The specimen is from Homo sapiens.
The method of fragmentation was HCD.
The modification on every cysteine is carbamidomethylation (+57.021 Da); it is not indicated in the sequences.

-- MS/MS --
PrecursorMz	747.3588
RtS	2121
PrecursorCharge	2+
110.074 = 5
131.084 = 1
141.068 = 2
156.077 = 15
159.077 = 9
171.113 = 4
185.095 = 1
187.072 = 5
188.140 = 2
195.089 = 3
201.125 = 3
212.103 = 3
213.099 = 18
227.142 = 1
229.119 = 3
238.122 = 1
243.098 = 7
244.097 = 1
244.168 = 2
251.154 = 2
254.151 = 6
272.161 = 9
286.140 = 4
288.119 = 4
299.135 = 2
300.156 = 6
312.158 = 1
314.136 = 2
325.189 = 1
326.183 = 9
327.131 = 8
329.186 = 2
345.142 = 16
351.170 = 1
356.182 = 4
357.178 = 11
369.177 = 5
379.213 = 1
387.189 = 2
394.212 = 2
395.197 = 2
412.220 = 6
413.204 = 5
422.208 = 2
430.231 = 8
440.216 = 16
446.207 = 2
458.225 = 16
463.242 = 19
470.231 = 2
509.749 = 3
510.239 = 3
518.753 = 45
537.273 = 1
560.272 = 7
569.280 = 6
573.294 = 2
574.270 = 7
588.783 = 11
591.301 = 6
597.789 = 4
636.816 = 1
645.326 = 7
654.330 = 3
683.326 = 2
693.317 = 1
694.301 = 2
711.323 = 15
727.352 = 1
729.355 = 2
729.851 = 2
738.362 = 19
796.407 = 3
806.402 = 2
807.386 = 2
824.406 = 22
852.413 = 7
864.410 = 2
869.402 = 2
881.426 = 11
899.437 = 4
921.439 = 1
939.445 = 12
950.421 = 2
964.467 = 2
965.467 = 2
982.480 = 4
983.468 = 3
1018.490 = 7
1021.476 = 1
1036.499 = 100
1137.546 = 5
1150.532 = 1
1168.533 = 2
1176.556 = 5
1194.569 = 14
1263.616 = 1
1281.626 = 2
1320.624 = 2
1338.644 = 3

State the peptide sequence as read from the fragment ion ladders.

The precursor at m/z 747.3588, charge 2+, has a neutral mass of 1492.703 Da.

y series | from C-terminus | start H2O + H+ (19.018):
y1 156.077: +137.059 = H
y2 213.099: +57.022 = G
y3 326.183: +113.084 = L/I
y4 463.242: +137.059 = H
y5 591.301: +128.059 = Q
y7 852.413: +261.112 = a gap that may be F + N (this step gives no order)
y8 939.445: +87.032 = S
y9 1036.499: +97.054 = P
y10 1137.546: +101.047 = T
y11 1194.569: +57.023 = G
The whole peptide (MH+) lies 299.14 above the last y ion, matching a gap, left open

b series from the N-terminal end, starting value H+ (1.007):
b 187.072: +186.065 = a gap that may be W, or A + D, or E + G (this step gives no order)
b 300.156: +113.084 = L/I
b 357.178: +57.022 = G
b 458.225: +101.047 = T
b 1168.533: +710.308 = a gap, left open
b 1281.626: +113.093 = L/I
b 1338.644: +57.018 = G
End of the b ladder to MH+ - H2O: 137.06 = H

Together the steps give <186.065>LGTPS<261.112>QHLGH, with each open stretch written as its mass. L stands for leucine or isoleucine, which have the same mass.

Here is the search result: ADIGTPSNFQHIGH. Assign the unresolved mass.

186.065 Da is AD, whose residues add up to 186.064.
261.112 Da is NF, whose residues add up to 261.111.
The peptide's calculated mass is 1492.706 Da.

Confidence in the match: firm
Ions assigned: 156.077: y1; 213.099: y2; 326.183: y3; 463.242: y4; 591.301: y5; 852.413: y7; 939.445: y8; 470.231: y8++; 1036.499: y9; 518.753: y9++; 1137.546: y10; 569.280: y10++; 1194.569: y11; 597.789: y11++; 654.330: y12++; 187.072: b2; 300.156: b3; 357.178: b4; 458.225: b5; 1168.533: b11; 1281.626: b12; 1338.644: b13; 195.089: y2-H2O; 574.270: y5-NH3; 921.439: y8-H2O; 1018.490: y9-H2O; 509.749: y9-H2O++; 510.239: y9-NH3++; 560.272: y10-H2O++; 1176.556: y11-H2O; 588.783: y11-H2O++; 645.326: y12-H2O++; 440.216: b5-H2O; 537.273: b6-H2O; 1150.532: b11-H2O; 1263.616: b12-H2O; 159.077: a2; 272.161: a3; 430.231: a5; 171.113: int(IG); 201.125: int(DI-CO); 229.119: int(DI); 286.140: int(DIG); 299.135: int(PSN); 387.189: int(DIGT); 446.207: int(PSNF); 711.323: int(PSNFQH); 110.074: immonium H